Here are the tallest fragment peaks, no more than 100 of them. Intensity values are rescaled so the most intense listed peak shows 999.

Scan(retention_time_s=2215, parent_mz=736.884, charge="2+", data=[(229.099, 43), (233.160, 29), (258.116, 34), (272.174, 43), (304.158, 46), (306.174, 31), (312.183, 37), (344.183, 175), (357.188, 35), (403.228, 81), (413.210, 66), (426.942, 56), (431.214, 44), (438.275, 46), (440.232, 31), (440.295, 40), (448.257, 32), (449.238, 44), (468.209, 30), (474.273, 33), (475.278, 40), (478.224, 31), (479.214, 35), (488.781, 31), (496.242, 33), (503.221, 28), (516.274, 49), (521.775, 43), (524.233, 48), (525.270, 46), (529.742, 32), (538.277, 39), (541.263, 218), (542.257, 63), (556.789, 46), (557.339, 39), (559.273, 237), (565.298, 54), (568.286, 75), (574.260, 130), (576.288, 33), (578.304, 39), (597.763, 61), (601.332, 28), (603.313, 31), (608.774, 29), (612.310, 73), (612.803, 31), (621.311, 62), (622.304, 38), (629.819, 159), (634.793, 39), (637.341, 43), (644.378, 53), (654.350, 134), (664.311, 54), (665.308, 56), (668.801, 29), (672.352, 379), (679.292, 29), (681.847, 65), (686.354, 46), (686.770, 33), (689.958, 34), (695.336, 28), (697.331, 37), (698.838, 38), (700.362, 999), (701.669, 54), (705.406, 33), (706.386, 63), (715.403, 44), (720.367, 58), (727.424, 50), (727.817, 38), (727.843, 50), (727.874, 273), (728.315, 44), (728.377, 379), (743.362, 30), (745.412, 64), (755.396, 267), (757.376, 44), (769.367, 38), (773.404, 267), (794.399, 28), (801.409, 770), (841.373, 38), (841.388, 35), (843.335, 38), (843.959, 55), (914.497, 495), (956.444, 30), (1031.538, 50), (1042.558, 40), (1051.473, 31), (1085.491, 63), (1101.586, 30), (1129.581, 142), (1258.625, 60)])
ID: TLESQLTPQ[Deamidated]AVER
Confidence: confident
Not ruled out: none found
Modified residues: deamidation on Q9
Share of listed intensity explained: 65%
Backbone bonds with an ion: 11 of 12
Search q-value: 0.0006
Observed mass: 1471.753 Da
Interpreted peaks: {"304.158": "y2", "344.183": "b3", "403.228": "y3", "413.210": "b4-H2O", "431.214": "b4", "449.238": "y8-NH3²⁺", "474.273": "y4", "521.775": "y9²⁺", "541.263": "b5-H2O", "556.789": "y10-NH3²⁺", "559.273": "b5", "565.298": "y10²⁺", "603.313": "y5", "621.311": "y11-NH3²⁺", "629.819": "y11²⁺", "654.350": "b6-H2O", "672.352": "b6", "686.354": "y12²⁺", "700.362": "y6", "727.874": "parent-H2O²⁺", "728.377": "parent-NH3²⁺", "745.412": "a7", "755.396": "b7-H2O", "773.404": "b7", "801.409": "y7", "914.497": "y8", "1042.558": "y9", "1129.581": "y10", "1258.625": "y11"}

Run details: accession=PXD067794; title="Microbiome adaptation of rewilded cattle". Sampled organism(s): Bos taurus. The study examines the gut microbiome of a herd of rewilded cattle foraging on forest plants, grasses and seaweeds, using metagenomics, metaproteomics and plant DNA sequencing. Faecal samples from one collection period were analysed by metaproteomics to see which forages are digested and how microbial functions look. The protease here was trypsin. Tandem mass spectra were obtained on timsTOF Pro.